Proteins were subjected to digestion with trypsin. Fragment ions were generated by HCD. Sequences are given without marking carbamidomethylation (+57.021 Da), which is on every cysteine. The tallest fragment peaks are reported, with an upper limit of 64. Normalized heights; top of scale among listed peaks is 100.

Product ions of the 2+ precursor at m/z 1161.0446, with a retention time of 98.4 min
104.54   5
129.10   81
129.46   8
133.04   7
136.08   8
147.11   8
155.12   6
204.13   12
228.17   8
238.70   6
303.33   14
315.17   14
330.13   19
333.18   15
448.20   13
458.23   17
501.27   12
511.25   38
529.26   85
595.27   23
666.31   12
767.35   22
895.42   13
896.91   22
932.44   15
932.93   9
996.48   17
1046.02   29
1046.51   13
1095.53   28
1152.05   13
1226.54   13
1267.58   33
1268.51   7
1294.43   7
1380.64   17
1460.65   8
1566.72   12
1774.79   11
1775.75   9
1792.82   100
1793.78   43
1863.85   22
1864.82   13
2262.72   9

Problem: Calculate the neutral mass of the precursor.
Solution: Multiplying (m/z − 1.00728) by 2 gives a neutral mass of 2320.075 Da.

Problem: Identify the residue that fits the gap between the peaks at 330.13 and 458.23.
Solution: Spacing 128.10 -> lysine (K), residue mass 128.09.

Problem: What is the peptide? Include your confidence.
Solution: DDVKAPEGELGDSLQTAFDEGK - 99%

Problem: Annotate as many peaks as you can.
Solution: 129.10 y1-18 | 147.11 y1 | 204.13 y2 | 228.17 internal-VK | 315.17 y3-18 | 330.13 b3 | 333.18 y3 | 448.20 y4 | 458.23 b4 | 501.27 a5 | 511.25 b5-18 | 529.26 b5 | 595.27 y5 | 666.31 y6 | 767.35 y7 | 895.42 y8 | 896.91 y17(2+) | 932.44 y18(2+) | 996.48 y19(2+) | 1046.02 y20(2+) | 1095.53 y10 | 1152.05 precursor-18(2+) | 1226.54 b12 | 1267.58 y12 | 1380.64 y13 | 1566.72 y15 | 1774.79 y17-18 | 1792.82 y17 | 1863.85 y18

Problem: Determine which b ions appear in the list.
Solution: b3, b4, b5 and b12.

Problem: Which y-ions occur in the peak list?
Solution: y1, y2, y3, y4, y5, y6, y7, y8, y10, y12, y13, y15, y17, y18, y19 and y20.

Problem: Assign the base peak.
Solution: m/z 1792.82, ion y17, the last 17 residues (PEGELGDSLQTAFDEGK), charge 1+.